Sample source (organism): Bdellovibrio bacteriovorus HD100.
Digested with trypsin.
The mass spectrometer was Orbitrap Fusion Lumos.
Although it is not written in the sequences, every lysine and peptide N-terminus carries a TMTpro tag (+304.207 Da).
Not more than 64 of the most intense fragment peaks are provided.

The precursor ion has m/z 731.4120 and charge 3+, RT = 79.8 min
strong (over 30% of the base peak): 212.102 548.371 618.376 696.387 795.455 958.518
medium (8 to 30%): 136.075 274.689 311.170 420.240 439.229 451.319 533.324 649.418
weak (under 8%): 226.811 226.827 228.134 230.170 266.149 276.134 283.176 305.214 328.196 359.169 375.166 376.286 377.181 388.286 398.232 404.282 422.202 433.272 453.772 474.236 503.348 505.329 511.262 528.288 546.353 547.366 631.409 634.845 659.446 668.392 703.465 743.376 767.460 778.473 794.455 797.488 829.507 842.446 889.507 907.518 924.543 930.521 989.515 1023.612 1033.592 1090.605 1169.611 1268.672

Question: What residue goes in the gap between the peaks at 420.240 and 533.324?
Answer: Measured gap 113.084 versus residue mass 113.084: a match to leucine or isoleucine (L/I).

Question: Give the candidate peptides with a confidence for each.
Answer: {"DIYVYPNVQFTPK": "confident, 99%"}

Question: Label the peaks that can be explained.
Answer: 136.075 immonium Y; 212.102 PN internal; 228.134 VQ internal; 274.689 y2++; 276.134 QF internal; 305.214 tag ion; 311.170 PNV internal; 359.169 QFT-H2O internal; 375.166 YPN internal; 377.181 QFT internal; 420.240 b1; 439.229 PNVQ internal; 451.319 y1; 453.772 y5-H2O++; 474.236 VYPN internal; 505.329 a2; 533.324 b2; 548.371 y2; 631.409 y3-H2O; 649.418 y3; 668.392 a3; 696.387 b3; 767.460 a4; 778.473 y4-H2O; 795.455 b4; 907.518 y5-NH3; 924.543 y5; 930.521 a5; 958.518 b5; 1023.612 y6; 1169.611 b7; 1268.672 b8

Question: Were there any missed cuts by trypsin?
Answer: Missed cleavages: none.

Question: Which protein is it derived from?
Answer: Uncharacterized protein (Bd2005, Q6MLK3), residues 295 to 307.

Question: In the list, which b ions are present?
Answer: b1, b2, b3, b4, b5, b7 and b8.

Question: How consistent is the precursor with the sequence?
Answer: By calculation the m/z is 731.4131, which means an error of -1.5 ppm.